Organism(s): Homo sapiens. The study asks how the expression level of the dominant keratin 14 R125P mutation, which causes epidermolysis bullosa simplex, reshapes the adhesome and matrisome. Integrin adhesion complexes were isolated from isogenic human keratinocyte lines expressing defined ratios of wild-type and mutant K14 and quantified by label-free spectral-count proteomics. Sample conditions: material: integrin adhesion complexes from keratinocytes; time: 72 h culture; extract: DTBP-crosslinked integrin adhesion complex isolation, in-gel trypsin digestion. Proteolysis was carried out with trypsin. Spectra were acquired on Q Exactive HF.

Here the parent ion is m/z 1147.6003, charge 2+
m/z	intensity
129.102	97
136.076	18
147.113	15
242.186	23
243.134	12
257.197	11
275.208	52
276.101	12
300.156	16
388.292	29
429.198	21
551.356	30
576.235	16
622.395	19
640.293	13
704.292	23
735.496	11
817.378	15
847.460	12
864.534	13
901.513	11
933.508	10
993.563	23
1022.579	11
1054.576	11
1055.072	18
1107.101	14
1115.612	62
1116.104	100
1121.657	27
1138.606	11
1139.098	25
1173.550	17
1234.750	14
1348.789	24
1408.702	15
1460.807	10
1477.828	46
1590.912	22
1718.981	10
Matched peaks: y1 +K at 147.113, y2 +K at 275.208, y3 +L at 388.292, y4 +Y at 551.356, y5 +A at 622.395, y8 +EEL at 993.563, y9 +K at 1121.657, y10 +L at 1234.750, y11 +N at 1348.789, y12 +E at 1477.828, y13 +I at 1590.912, y14 +Q at 1718.981, y15^2 +M(ox) at 933.508, y17^2 +LE at 1054.576, b3 +ADL at 300.156, b4 +E at 429.198, b5 +M(ox) at 576.235, b6 +Q at 704.292, b7 +I at 817.378, b10 +ENL at 1173.550, y1-18 at 129.102, y2-18 at 257.197, y12-17 at 1460.807, y15-64^2 at 901.513, b6-64 at 640.293, prec-18^2 at 1138.606, prec-17^2 at 1139.098, internal-LK at 242.186, internal-LE at 243.134, internal-M(ox)Q at 276.101, imm. Y at 136.076, y17^2 M+1 at 1055.072
Putative IDs:
  ADLEM(ox)QIENLKEELAYLKK (secure)
Precursor error: -0.7 ppm; Explained intensity: 75%; Cleavages seen: 15 of 18; Species: Homo sapiens; Precursor neutral mass: 2293.186 Da; Order taken from the database: A1-D2, E12-L14